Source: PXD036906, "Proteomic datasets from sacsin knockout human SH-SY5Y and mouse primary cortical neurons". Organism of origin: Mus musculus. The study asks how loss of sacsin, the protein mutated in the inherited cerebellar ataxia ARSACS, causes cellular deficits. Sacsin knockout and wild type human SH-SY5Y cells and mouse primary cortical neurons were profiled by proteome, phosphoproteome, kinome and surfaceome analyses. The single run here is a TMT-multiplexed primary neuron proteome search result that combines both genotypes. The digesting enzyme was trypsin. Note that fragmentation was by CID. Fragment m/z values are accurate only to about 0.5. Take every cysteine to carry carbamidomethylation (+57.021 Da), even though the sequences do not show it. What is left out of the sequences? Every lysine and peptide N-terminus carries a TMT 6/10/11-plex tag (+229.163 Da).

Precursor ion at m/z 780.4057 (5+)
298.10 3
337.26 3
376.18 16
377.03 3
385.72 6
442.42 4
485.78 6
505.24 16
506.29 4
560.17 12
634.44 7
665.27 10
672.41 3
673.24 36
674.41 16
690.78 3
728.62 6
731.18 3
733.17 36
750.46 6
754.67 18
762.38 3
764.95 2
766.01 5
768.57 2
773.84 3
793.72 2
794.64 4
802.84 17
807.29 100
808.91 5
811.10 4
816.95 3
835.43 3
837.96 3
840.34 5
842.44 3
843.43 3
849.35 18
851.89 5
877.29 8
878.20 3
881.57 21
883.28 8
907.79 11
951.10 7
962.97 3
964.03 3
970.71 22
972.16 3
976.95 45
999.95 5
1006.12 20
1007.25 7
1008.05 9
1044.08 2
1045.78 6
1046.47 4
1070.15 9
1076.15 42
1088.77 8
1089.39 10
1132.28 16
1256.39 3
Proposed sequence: CGLLPISPEALSLGDVAYHDYHGILVDEEEK
Probability: 90%
Modifications: only the fixed ones; Formula: C169[13C]8H275N39[15N]2O55S; Intensity explained: 35%; Bond coverage: 7 of 30; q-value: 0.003; Precursor neutral mass: 3896.992 Da; Residues the ladder does not order: C1-L3, P5-I6, P8-G14, D15-E29
Ions assigned:
- y(1)+, 376.18
- y(1)+ M+1, 377.03
- y(2)+, 505.24
- y(2)+ M+1, 506.29
- b(3)+, 560.17
- b(4)+, 673.24
- b(4)+ M+1, 674.41
- y(17)+++, 754.67
- b(6)+, 883.28
- y(24)+++, 976.95
- y(25)+++, 1006.12
- y(27)+++, 1076.15